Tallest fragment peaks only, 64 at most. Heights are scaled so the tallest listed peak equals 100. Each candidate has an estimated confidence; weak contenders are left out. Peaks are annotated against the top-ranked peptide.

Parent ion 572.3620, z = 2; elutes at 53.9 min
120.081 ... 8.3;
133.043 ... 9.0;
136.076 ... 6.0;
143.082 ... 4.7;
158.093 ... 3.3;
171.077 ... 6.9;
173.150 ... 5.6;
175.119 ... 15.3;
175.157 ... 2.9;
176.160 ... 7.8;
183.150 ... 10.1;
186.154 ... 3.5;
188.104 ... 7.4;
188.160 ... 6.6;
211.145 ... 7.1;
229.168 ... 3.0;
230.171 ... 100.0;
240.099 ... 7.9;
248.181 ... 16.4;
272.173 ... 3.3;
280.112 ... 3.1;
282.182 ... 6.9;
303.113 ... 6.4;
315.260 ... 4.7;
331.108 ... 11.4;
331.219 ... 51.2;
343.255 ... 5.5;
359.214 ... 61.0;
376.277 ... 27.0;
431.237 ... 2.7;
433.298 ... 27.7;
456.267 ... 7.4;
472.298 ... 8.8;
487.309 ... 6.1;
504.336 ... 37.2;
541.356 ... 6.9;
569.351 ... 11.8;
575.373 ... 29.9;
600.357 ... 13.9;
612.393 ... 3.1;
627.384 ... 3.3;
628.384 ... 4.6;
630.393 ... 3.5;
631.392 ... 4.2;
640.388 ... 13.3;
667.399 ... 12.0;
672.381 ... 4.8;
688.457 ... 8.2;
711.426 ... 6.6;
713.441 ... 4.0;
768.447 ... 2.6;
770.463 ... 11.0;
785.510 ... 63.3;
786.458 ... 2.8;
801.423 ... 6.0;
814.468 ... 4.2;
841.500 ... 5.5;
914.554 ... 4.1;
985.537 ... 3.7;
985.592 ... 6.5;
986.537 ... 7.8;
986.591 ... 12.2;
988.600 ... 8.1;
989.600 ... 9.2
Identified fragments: y1 376.277 | y2 433.298 | y3 504.336 | y4 575.373 | y5 688.457 | y6 785.510 | b1 359.214 | b2 456.267 | b3 569.351 | b4 640.388 | b5 711.426 | b6 768.447 | y3-NH3 487.309 | a1 331.219 | a3 541.356 | a4 612.393 | int(AA) 143.082 | int(PL-CO) 183.150 | int(PL) 211.145 | int(PLA) 282.182 | tag ion 230.171
Candidates:
1) [TMT6plex]-EPLAAGK[TMT6plex] (prob. 0.99)
PTMs: a TMT 6/10/11-plex tag on the N-terminus and a TMT 6/10/11-plex tag on K7
Calculated mass: 1142.7065 Da
Share of listed intensity explained: 63%
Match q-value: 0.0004
Protein's organism: Mus musculus
Likely co-fragmented peptide: [TMT6plex]-LEQLGAQR, charge 2, m/z 572.34; its peaks: y1 175.119 | y4 431.237 | b2 472.298 | b3 600.357 | y6 672.381 | b4 713.441 | b5 770.463 | y7 801.423 | b6 841.500

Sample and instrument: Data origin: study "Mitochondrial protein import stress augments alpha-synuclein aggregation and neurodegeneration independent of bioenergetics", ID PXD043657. Species of origin: Mus musculus. The sample: material: spinal cord, Triton X-100 insoluble fraction; extract: 0.5% Triton X-100 insoluble fraction. The proteins underwent trypsin digestion. Note that the instrument was Orbitrap Fusion Lumos.